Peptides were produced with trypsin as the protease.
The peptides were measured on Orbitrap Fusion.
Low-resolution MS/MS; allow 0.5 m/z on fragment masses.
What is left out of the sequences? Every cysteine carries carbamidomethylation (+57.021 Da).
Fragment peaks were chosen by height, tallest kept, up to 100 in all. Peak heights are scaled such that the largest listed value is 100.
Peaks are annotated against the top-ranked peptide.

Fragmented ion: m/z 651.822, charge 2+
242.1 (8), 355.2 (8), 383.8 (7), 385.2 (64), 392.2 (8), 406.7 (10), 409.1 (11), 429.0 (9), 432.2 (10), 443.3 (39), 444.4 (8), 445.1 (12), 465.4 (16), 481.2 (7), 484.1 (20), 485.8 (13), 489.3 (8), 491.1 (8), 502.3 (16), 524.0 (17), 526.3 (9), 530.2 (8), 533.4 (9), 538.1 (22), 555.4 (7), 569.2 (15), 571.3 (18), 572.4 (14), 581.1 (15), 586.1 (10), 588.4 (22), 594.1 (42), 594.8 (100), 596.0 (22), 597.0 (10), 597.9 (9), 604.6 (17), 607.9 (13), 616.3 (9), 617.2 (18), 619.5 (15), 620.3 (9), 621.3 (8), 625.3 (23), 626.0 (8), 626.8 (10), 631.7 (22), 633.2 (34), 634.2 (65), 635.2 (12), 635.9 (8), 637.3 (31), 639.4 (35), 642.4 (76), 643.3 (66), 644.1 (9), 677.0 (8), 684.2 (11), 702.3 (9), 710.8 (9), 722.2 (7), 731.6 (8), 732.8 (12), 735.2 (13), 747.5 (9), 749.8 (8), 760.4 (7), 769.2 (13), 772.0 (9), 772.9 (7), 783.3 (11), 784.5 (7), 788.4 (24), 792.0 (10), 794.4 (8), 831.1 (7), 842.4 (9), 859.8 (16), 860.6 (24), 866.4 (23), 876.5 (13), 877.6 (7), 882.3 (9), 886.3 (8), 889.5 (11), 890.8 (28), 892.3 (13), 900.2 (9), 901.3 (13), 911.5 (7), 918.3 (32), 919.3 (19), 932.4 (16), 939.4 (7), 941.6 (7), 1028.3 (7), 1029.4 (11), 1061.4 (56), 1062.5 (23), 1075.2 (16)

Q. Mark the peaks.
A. 385.2: y3 +PLR; 484.1: y4 +V; 571.3: y5 +S; 702.3: y6 +M; 932.4: y8 +DD; 1061.4: y9 +E; 242.1: b2 +IQ; 918.3: b8; 901.3: b8-NH3; 642.4: prec-H2O++; 919.3: b8 isotope; 1062.5: y9 isotope

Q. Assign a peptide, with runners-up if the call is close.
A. {"IQEDDMSVPLR": 0.99}

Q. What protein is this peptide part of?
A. Prolyl endopeptidase (KP509_28G031500, A0A8T2RCL4), residues 158 to 168.

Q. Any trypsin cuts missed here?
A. None were missed.

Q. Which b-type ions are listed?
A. b2 and b8.

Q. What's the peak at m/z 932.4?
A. Ion: y8. m/z: 932.4. Corresponds to the last 8 residues (DDMSVPLR), charge 1+.